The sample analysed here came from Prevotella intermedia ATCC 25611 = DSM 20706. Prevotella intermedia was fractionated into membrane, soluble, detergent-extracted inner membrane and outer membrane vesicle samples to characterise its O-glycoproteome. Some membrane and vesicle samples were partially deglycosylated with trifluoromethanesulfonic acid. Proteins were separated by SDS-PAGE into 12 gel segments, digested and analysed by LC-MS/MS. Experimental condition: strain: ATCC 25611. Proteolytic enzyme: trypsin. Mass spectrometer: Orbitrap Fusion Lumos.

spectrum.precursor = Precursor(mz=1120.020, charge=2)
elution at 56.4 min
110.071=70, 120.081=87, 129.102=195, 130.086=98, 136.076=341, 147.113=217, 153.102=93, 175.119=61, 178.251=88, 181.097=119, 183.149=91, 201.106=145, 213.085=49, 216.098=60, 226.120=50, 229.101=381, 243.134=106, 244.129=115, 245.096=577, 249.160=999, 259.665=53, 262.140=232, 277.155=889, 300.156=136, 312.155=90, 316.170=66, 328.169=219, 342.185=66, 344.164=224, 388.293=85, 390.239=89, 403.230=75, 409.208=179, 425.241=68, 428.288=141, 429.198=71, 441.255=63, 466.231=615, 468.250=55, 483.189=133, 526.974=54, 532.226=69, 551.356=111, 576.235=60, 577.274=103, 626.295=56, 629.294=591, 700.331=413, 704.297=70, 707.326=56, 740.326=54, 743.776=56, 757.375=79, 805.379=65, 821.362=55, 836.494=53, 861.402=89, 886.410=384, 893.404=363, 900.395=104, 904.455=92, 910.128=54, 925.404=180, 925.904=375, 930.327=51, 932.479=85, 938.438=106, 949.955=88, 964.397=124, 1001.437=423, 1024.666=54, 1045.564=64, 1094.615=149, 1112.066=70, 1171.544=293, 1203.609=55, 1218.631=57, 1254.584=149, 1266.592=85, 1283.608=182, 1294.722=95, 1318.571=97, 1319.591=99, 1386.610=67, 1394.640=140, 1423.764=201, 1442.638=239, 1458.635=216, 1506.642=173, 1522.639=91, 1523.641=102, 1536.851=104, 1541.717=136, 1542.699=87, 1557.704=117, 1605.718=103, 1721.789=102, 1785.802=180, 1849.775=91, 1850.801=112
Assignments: 147.113 y1 +K | 262.140 y2 +D | 409.208 y3 +F | 466.231 y4 +G | 629.294 y5 +Y | 700.331 y6 +A | 886.410 y7 +W | 1001.437 y8 +D | 1171.544 y10 +GI | 1318.571 y11 +M(ox) | 1506.642 y13 +GM | 1605.718 y14 +V | 925.404 y16(2+) +PM(ox) | 277.155 b2 +IY | 390.239 b3 +L | 129.102 y1-H2O | 130.086 y1-NH3 | 244.129 y2-H2O | 577.274 y10-H2O(2+) | 1254.584 y11-CH4SO | 1442.638 y13-CH4SO | 1541.717 y14-CH4SO | 1785.802 y16-CH4SO | 893.404 y16-CH4SO(2+) | 249.160 a2 | 245.096 PM(ox) internal | 344.164 PM(ox)V internal | 483.189 YGFD internal | 532.226 PM(ox)VGM internal | 120.081 Imm-F | 136.076 Imm-Y | 925.904 y16(2+) isotope
Rank 1: IYLPM(ox)VGMM(ox)GIDWAYGFDK
P(correct): 85%
Lower-ranked matches: IYLPM(ox)VGM(ox)MGIDWAYGFDK, probability 10%
Chemical formula: C104H151N21O28S3
Neutral mass: 2238.025 Da
Residues the ladder does not order: I1-Y2, P4-M5, G7-M8, G10-I11
Further peaks fit a co-eluting peptide: ADLEM(ox)QIESLTEELAYLKK (2+, m/z 1120.57): 300.156 b3 | 388.293 y3 | 429.198 b4 | 551.356 y4 | 576.235 b5 | 704.297 b6 | 1094.615 y9 | 1294.722 y11 | 1423.764 y12 | 1536.851 y13